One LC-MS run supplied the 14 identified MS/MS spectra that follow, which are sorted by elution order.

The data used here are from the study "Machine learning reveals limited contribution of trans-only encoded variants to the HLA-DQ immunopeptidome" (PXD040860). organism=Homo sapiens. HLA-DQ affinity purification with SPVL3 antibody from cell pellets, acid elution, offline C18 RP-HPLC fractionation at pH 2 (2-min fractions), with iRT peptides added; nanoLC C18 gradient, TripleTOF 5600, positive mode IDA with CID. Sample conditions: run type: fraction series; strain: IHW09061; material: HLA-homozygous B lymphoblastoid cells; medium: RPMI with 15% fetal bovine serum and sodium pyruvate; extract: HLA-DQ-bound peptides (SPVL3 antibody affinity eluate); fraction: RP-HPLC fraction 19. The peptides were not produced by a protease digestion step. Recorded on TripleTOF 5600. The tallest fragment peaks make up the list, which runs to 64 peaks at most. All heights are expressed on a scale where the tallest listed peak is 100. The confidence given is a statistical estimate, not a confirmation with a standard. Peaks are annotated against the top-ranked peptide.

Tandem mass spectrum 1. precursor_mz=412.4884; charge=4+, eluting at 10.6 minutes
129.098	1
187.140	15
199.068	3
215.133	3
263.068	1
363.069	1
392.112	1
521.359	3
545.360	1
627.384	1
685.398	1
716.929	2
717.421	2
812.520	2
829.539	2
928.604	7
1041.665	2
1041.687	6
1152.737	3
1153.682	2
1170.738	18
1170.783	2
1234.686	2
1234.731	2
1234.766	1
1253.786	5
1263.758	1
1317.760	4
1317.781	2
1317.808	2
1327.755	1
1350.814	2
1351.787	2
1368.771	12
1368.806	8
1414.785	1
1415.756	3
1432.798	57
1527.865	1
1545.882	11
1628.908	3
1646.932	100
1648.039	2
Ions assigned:
| m/z | ion |
|---|---|
| 829.539 | y6 |
| 928.604 | y7 |
| 1041.687 | y8 |
| 521.359 | y8++ |
| 1170.738 | y9 |
| 1317.760 | y10 |
| 1432.798 | y11 |
| 1545.882 | y12 |
| 215.133 | b2 |
| 812.520 | y6-NH3 |
| 1152.737 | y9-H2O |
| 1153.682 | y9-NH3 |
| 1253.786 | y10-CH4SO |
| 1368.806 | y11-CH4SO |
| 1414.785 | y11-H2O |
| 1415.756 | y11-NH3 |
| 1527.865 | y12-H2O |
| 1368.771 | b11-H2O |
| 685.398 | b11-NH3++ |
| 187.140 | a2 |
| 1646.932 | precursor |
| 263.068 | DM[Oxidation] internal |
| 392.112 | DM[Oxidation]E internal |
Candidates:
1) TIDM[Oxidation]ELVKRKRIE (almost certain)
Error: +3.6 ppm | Share of listed intensity explained: 89% | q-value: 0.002 | Precursor neutral mass: 1645.924 Da | Order taken from the database: K8-E13

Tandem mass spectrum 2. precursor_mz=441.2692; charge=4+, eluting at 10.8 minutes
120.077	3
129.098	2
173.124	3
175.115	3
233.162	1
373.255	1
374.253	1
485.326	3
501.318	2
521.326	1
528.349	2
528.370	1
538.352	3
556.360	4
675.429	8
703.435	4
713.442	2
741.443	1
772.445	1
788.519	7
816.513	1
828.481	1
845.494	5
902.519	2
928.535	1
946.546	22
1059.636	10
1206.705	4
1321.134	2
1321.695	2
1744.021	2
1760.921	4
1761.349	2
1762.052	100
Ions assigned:
| m/z | ion |
|---|---|
| 175.115 | y1 |
| 373.255 | y3 |
| 501.318 | y4 |
| 845.494 | y7 |
| 946.546 | y8 |
| 1059.636 | y9 |
| 1206.705 | y10 |
| 521.326 | y13+++ |
| 485.326 | b4 |
| 556.360 | b5 |
| 703.435 | b6 |
| 816.513 | b7 |
| 741.443 | y6-NH3 |
| 828.481 | y7-NH3 |
| 928.535 | y8-H2O |
| 772.445 | y13-H2O++ |
| 538.352 | b5-H2O |
| 173.124 | a2 |
| 528.370 | a5 |
| 675.429 | a6 |
| 788.519 | a7 |
| 1762.052 | precursor |
Candidates:
1) SIRKAFITSTRQVVR (almost certain)
Error: +5.9 ppm | Share of listed intensity explained: 89% | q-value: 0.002 | Precursor neutral mass: 1761.048 Da | Order taken from the database: S1-I2, R3-K4, S9-R11

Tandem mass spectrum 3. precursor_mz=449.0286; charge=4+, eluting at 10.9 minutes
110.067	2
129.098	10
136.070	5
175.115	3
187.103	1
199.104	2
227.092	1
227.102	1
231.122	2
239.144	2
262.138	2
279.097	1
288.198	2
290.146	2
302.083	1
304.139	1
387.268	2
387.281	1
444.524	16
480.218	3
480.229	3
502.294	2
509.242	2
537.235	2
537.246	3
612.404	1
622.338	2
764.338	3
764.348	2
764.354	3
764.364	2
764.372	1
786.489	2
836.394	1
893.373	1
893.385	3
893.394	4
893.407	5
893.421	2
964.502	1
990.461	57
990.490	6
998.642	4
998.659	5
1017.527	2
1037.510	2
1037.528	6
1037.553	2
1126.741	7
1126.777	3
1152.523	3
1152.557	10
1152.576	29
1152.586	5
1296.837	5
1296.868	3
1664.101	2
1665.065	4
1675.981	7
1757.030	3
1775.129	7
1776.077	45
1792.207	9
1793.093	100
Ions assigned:
| m/z | ion |
|---|---|
| 387.268 | y3 |
| 502.294 | y4 |
| 786.489 | y6 |
| 998.642 | y8 |
| 1126.741 | y9 |
| 1296.837 | y11 |
| 1675.981 | b14 |
| 480.218 | b4-NH3 |
| 537.235 | b5-NH3 |
| 444.524 | precursor-H2O++++ |
| 1793.093 | precursor |
Candidates:
1) QPRDGLKLVRKDRLV (highly likely)
Error: +3.2 ppm | Share of listed intensity explained: 35% | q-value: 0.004 | Precursor neutral mass: 1792.085 Da | Order taken from the database: Q1-D4, G5-L6, L8-V9, R10-K11, R13-L14

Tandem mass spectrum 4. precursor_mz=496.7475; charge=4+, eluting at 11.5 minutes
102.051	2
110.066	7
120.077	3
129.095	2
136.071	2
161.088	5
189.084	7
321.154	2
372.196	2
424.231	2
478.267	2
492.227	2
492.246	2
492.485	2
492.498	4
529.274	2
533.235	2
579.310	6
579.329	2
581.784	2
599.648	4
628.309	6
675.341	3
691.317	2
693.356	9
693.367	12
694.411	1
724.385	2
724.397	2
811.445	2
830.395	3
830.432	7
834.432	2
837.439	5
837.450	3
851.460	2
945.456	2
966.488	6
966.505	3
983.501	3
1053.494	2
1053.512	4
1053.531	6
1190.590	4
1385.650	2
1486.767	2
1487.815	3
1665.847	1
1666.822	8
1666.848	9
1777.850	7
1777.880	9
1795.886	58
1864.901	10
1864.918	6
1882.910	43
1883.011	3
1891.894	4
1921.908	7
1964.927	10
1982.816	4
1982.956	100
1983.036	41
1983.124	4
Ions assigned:
| m/z | ion |
|---|---|
| 478.267 | y4 |
| 579.310 | y5 |
| 693.356 | y6 |
| 830.395 | y7 |
| 945.456 | y8 |
| 1666.822 | y14 |
| 1795.886 | y15 |
| 1882.910 | y16 |
| 628.309 | y16+++ |
| 189.084 | b2 |
| 1864.901 | b16 |
| 675.341 | y6-H2O |
| 1777.850 | y15-H2O |
| 161.088 | a2 |
| 492.246 | precursor-H2O++++ |
| 492.485 | precursor-NH3++++ |
| 372.196 | NTR internal |
| 492.498 | precursor-H2O++++ iso1 |
Candidates:
1) TSEGVRYFVDHNTRTTT (almost certain)
Error: +8.2 ppm | Share of listed intensity explained: 37% | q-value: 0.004 | Precursor neutral mass: 1982.961 Da | Order taken from the database: G4-V9, R14-T16

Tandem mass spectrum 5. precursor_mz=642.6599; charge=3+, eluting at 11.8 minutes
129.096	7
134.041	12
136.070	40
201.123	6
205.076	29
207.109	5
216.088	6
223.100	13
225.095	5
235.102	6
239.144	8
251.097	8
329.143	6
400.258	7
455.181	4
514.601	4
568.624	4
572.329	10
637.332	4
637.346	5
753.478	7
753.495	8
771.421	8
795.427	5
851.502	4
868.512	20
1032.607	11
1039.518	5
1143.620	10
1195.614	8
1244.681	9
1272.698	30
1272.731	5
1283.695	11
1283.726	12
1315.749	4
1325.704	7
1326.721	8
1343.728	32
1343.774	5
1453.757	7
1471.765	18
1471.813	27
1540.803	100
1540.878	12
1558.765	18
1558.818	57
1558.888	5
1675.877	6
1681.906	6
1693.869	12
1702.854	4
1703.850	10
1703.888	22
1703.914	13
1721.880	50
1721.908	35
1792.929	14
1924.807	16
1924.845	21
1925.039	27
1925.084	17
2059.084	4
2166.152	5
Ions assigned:
| m/z | ion |
|---|---|
| 134.041 | y1 |
| 205.076 | y2 |
| 455.181 | y4 |
| 753.478 | b7 |
| 868.512 | b8 |
| 1143.620 | b10 |
| 572.329 | b10++ |
| 1272.698 | b11 |
| 1343.728 | b12 |
| 1471.765 | b13 |
| 1558.818 | b14 |
| 1721.880 | b15 |
| 1792.929 | b16 |
| 851.502 | b8-NH3 |
| 1325.704 | b12-H2O |
| 1326.721 | b12-NH3 |
| 1453.757 | b13-H2O |
| 1540.803 | b14-H2O |
| 771.421 | b14-NH3++ |
| 1703.850 | b15-H2O |
| 1244.681 | a11 |
| 1693.869 | a15 |
Candidates:
1) LANKRAVDFQEAQSYAD (almost certain)
Error: +15.5 ppm | Share of listed intensity explained: 51% | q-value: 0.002 | Precursor neutral mass: 1924.958 Da | Order taken from the database: L1-V7, F9-Q10

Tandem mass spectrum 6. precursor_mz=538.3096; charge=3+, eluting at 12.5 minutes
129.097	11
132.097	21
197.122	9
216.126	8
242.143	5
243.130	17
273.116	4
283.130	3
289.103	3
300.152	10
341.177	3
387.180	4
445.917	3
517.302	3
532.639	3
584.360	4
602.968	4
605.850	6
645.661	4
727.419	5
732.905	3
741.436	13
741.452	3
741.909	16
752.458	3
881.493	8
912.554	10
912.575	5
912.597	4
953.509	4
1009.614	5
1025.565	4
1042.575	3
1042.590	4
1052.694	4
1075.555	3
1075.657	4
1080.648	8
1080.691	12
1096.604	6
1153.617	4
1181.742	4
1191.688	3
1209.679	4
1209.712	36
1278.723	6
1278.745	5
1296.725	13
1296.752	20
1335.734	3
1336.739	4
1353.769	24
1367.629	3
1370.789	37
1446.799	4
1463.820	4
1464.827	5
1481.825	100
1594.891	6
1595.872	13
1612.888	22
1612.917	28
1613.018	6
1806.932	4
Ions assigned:
| m/z | ion |
|---|---|
| 132.097 | y1 |
| 912.554 | b8 |
| 1009.614 | b9 |
| 1080.648 | b10 |
| 1209.679 | b11 |
| 1296.725 | b12 |
| 1353.769 | b13 |
| 1481.825 | b14 |
| 741.436 | b14++ |
| 243.130 | y2-NH3 |
| 300.152 | y3-NH3 |
| 387.180 | y4-NH3 |
| 953.509 | y9-H2O |
| 741.909 | y14-NH3++ |
| 1191.688 | b11-H2O |
| 1278.723 | b12-H2O |
| 1335.734 | b13-H2O |
| 1336.739 | b13-NH3 |
| 1463.820 | b14-H2O |
| 1464.827 | b14-NH3 |
| 732.905 | b14-NH3++ |
| 532.639 | precursor-NH3+++ |
| 1612.888 | precursor |
| 273.116 | SGQ internal |
Candidates:
1) ISKSLIRNPAESGQL (almost certain)
Error: +7.8 ppm | Share of listed intensity explained: 51% | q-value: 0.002 | Precursor neutral mass: 1611.907 Da | Order taken from the database: I1-N8

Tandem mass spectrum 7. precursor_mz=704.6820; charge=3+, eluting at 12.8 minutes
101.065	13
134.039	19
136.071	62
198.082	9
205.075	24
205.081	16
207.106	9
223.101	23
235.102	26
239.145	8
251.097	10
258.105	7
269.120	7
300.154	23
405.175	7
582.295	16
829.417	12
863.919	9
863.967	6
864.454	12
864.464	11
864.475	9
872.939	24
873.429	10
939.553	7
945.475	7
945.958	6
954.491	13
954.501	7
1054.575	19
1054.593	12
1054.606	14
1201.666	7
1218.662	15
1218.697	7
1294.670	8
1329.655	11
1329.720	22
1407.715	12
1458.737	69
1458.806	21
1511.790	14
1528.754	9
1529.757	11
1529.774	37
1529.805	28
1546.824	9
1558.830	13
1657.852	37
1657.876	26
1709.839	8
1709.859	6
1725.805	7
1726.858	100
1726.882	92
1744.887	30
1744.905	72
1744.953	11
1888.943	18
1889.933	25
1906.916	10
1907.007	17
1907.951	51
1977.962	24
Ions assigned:
| m/z | ion |
|---|---|
| 205.081 | y2 |
| 300.154 | b3 |
| 939.553 | b9 |
| 1054.575 | b10 |
| 1201.666 | b11 |
| 1329.720 | b12 |
| 1458.737 | b13 |
| 1529.774 | b14 |
| 1657.852 | b15 |
| 829.417 | b15++ |
| 1744.887 | b16 |
| 872.939 | b16++ |
| 1907.951 | b17 |
| 954.491 | b17++ |
| 1511.790 | b14-H2O |
| 1726.858 | b16-H2O |
| 863.919 | b16-H2O++ |
| 864.454 | b16-NH3++ |
| 1889.933 | b17-H2O |
| 945.475 | b17-H2O++ |
| 945.958 | b17-NH3++ |
| 405.175 | FQE internal |
| 873.429 | b16++ iso1 |
Candidates:
1) ADLANKRAVDFQEAQSYAD (almost certain)
Error: +15.2 ppm | Share of listed intensity explained: 43% | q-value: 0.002 | Precursor neutral mass: 2111.024 Da | Order taken from the database: A1-L3, A4-V9, A18-D19

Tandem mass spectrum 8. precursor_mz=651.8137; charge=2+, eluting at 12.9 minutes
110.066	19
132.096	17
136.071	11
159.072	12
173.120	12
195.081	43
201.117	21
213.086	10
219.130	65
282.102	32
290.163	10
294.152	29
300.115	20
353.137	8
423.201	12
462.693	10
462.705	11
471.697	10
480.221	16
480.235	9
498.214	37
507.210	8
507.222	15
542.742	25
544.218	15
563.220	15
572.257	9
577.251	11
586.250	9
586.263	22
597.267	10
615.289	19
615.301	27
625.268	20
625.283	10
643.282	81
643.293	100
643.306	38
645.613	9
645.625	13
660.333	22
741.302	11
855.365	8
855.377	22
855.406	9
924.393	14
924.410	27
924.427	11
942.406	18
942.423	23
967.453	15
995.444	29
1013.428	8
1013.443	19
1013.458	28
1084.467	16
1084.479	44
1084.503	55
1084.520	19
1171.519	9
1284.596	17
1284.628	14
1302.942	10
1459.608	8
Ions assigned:
| m/z | ion |
|---|---|
| 219.130 | y2 |
| 290.163 | y3 |
| 660.333 | y7 |
| 195.081 | b2 |
| 294.152 | b3 |
| 423.201 | b4 |
| 480.221 | b5 |
| 643.282 | b6 |
| 855.365 | b8 |
| 942.406 | b9 |
| 471.697 | b9++ |
| 1013.428 | b10 |
| 507.222 | b10++ |
| 1084.467 | b11 |
| 542.742 | b11++ |
| 1171.519 | b12 |
| 586.250 | b12++ |
| 201.117 | y2-H2O |
| 625.268 | b6-H2O |
| 924.393 | b9-H2O |
| 462.693 | b9-H2O++ |
| 995.444 | b10-H2O |
| 498.214 | b10-H2O++ |
| 577.251 | b12-H2O++ |
| 615.289 | a6 |
| 643.293 | precursor-NH3++ |
| 213.086 | PD internal |
| 300.115 | PDS internal |
Candidates:
1) GHVEGYPDSAASL (almost certain)
Error: +18.5 ppm | Share of listed intensity explained: 52% | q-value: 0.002 | Precursor neutral mass: 1301.613 Da | Order taken from the database: G1-H2, P7-D8

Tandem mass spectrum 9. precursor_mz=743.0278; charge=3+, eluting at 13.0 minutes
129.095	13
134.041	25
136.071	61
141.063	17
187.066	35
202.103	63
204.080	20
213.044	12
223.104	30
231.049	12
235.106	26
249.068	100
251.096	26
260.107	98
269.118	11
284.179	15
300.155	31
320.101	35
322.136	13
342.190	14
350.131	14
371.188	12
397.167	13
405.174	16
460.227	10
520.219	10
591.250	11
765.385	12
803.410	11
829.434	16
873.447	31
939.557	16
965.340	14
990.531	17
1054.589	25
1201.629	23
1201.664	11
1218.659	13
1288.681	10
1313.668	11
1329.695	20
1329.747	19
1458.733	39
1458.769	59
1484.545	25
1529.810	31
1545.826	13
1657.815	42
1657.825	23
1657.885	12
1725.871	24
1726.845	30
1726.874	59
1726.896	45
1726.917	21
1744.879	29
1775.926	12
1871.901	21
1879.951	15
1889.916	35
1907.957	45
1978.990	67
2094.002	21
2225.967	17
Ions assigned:
| m/z | ion |
|---|---|
| 134.041 | y1 |
| 249.068 | y2 |
| 320.101 | y3 |
| 187.066 | b2 |
| 300.155 | b3 |
| 371.188 | b4 |
| 939.557 | b9 |
| 1054.589 | b10 |
| 1201.629 | b11 |
| 1329.695 | b12 |
| 1458.733 | b13 |
| 1529.810 | b14 |
| 765.385 | b14++ |
| 1657.825 | b15 |
| 829.434 | b15++ |
| 1744.879 | b16 |
| 1907.957 | b17 |
| 1978.990 | b18 |
| 2094.002 | b19 |
| 1726.845 | b16-H2O |
| 1889.916 | b17-H2O |
| 1879.951 | a17 |
| 322.136 | SYA internal |
| 350.131 | YAD internal |
| 405.174 | FQE internal |
Candidates:
1) ADLANKRAVDFQEAQSYADD (almost certain)
Error: +19.1 ppm | Share of listed intensity explained: 43% | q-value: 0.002 | Precursor neutral mass: 2226.062 Da | Order taken from the database: A1-D2, N5-V9

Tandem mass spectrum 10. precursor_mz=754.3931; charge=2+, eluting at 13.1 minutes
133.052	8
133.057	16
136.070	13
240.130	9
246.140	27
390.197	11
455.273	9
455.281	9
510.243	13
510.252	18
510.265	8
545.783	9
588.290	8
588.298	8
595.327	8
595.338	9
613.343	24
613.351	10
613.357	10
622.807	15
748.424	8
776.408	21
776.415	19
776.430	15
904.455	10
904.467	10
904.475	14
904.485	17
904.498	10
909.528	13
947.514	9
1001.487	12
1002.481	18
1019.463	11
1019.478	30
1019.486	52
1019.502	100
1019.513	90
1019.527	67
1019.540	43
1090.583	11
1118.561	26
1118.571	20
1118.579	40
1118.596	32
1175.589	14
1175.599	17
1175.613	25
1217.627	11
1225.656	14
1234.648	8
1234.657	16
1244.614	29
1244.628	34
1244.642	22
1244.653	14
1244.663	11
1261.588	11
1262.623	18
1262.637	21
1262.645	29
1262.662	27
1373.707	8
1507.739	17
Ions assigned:
| m/z | ion |
|---|---|
| 133.057 | y1 |
| 246.140 | y2 |
| 390.197 | y4 |
| 455.273 | b4 |
| 613.343 | b6 |
| 776.408 | b7 |
| 904.467 | b8 |
| 1019.486 | b9 |
| 510.252 | b9++ |
| 1118.561 | b10 |
| 1175.589 | b11 |
| 588.290 | b11++ |
| 1262.623 | b12 |
| 595.327 | b6-H2O |
| 1001.487 | b9-H2O |
| 1002.481 | b9-NH3 |
| 1244.614 | b12-H2O |
| 622.807 | b12-H2O++ |
| 1507.739 | precursor |
Candidates:
1) RGLQGTYQDVGSLN (almost certain)
Error: +19.2 ppm | Share of listed intensity explained: 27% | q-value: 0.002 | Precursor neutral mass: 1506.772 Da | Order taken from the database: R1-Q4, G5-T6

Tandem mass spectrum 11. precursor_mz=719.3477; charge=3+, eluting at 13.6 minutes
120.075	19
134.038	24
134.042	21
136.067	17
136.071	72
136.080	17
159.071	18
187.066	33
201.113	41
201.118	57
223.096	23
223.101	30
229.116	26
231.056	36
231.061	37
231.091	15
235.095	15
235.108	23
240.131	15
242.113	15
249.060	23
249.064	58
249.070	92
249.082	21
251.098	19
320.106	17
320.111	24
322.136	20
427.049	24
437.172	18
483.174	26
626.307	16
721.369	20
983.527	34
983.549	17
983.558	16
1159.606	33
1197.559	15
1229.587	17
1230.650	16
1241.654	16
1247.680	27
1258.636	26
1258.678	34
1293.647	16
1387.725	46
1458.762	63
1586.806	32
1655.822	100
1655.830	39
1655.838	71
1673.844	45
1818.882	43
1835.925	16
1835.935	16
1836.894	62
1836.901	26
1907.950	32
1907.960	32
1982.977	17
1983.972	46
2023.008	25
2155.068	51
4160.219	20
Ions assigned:
| m/z | ion |
|---|---|
| 134.042 | y1 |
| 249.070 | y2 |
| 320.111 | y3 |
| 483.174 | y4 |
| 229.116 | b2 |
| 983.527 | b9 |
| 1258.636 | b11 |
| 1387.725 | b12 |
| 1458.762 | b13 |
| 1586.806 | b14 |
| 1673.844 | b15 |
| 1836.894 | b16 |
| 1907.950 | b17 |
| 2023.008 | b18 |
| 231.061 | y2-H2O |
| 1241.654 | b11-NH3 |
| 721.369 | b13-NH3++ |
| 1655.822 | b15-H2O |
| 1818.882 | b16-H2O |
| 201.118 | a2 |
| 1230.650 | a11 |
| 235.108 | YA internal |
| 322.136 | SYA internal |
| 437.172 | SYAD internal |
Candidates:
1) DLANKRAVDFQEAQSYADD (almost certain)
Error: +18.3 ppm | Share of listed intensity explained: 46% | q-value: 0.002 | Precursor neutral mass: 2155.021 Da | Order taken from the database: D1-L2, A3-D9, F10-Q11

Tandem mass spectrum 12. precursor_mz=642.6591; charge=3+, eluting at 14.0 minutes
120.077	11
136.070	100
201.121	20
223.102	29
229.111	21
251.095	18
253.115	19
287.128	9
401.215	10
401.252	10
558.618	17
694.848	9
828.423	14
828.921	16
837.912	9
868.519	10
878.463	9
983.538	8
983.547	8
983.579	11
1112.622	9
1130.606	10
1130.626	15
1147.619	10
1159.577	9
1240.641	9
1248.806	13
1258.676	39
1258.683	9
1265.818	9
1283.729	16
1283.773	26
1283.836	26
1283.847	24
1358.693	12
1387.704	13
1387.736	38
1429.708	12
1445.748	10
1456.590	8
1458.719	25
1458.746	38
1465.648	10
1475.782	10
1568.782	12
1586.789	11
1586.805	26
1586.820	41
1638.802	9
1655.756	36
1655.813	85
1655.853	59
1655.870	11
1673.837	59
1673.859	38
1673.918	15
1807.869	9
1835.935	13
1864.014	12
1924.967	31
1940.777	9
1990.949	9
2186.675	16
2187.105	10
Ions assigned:
| m/z | ion |
|---|---|
| 253.115 | y2 |
| 229.111 | b2 |
| 868.519 | b8 |
| 983.538 | b9 |
| 1130.606 | b10 |
| 1258.676 | b11 |
| 1387.704 | b12 |
| 1458.746 | b13 |
| 1586.789 | b14 |
| 1673.837 | b15 |
| 1112.622 | b10-H2O |
| 1240.641 | b11-H2O |
| 1568.782 | b14-H2O |
| 1655.813 | b15-H2O |
| 828.423 | b15-H2O++ |
| 828.921 | b15-NH3++ |
| 201.121 | a2 |
Candidates:
1) DLANKRAVDFQEAQSYA (almost certain)
Error: +14.3 ppm | Share of listed intensity explained: 31% | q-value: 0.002 | Precursor neutral mass: 1924.955 Da | Order taken from the database: D1-L2, A3-V8, Y16-A17

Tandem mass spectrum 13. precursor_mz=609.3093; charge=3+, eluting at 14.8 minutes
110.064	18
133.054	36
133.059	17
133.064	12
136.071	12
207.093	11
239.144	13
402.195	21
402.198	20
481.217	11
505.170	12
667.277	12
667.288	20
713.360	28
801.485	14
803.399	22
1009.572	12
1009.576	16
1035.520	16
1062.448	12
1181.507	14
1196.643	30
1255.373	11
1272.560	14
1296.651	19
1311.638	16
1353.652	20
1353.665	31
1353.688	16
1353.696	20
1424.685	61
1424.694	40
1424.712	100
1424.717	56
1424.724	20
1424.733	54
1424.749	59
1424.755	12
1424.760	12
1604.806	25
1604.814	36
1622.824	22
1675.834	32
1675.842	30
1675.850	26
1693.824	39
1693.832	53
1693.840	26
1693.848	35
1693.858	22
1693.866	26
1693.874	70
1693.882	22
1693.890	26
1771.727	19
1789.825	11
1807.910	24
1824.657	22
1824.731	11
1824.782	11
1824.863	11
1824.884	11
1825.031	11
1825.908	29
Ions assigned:
| m/z | ion |
|---|---|
| 133.059 | y1 |
| 402.198 | y4 |
| 481.217 | b4 |
| 667.277 | b6 |
| 1035.520 | b9 |
| 1296.651 | b11 |
| 1353.652 | b12 |
| 1424.694 | b13 |
| 1622.824 | b15 |
| 1693.832 | b16 |
| 1604.806 | b15-H2O |
| 803.399 | b15-NH3++ |
| 1675.834 | b16-H2O |
| 1825.908 | precursor |
Candidates:
1) IDDHDAVLRFNGAPTAN (almost certain)
Error: +16.7 ppm | Share of listed intensity explained: 21% | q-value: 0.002 | Precursor neutral mass: 1824.906 Da | Order taken from the database: I1-H4, D5-A6, V7-R9, F10-N11, P14-T15

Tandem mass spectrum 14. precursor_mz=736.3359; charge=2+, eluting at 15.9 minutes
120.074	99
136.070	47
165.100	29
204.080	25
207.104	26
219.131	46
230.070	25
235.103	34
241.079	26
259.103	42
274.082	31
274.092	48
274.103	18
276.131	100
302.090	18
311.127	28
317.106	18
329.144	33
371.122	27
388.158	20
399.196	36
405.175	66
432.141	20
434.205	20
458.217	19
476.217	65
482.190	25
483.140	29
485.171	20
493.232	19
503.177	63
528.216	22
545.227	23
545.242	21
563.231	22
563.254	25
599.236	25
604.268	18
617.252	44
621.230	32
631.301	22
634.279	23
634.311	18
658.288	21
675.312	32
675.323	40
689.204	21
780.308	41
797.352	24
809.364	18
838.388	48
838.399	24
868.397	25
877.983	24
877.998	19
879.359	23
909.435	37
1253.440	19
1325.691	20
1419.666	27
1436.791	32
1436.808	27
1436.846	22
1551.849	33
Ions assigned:
| m/z | ion |
|---|---|
| 219.131 | y2 |
| 563.231 | y5 |
| 634.279 | y6 |
| 797.352 | y7 |
| 868.397 | y8 |
| 276.131 | b2 |
| 405.175 | b3 |
| 476.217 | b4 |
| 604.268 | b5 |
| 675.312 | b6 |
| 838.388 | b7 |
| 909.435 | b8 |
| 545.227 | y5-H2O |
| 617.252 | y6-NH3 |
| 780.308 | y7-NH3 |
| 259.103 | b2-NH3 |
| 388.158 | b3-NH3 |
| 458.217 | b4-H2O |
| 658.288 | b6-NH3 |
| 317.106 | DNS internal |
| 329.144 | QEA internal |
| 432.141 | DDNS internal |
| 434.205 | AQAY internal |
Candidates:
1) FQEAQAYADDNSL (almost certain)
Error: +21.0 ppm | Share of listed intensity explained: 41% | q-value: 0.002 | Precursor neutral mass: 1470.657 Da | Order taken from the database: F1-Q2, D9-N11, S12-L13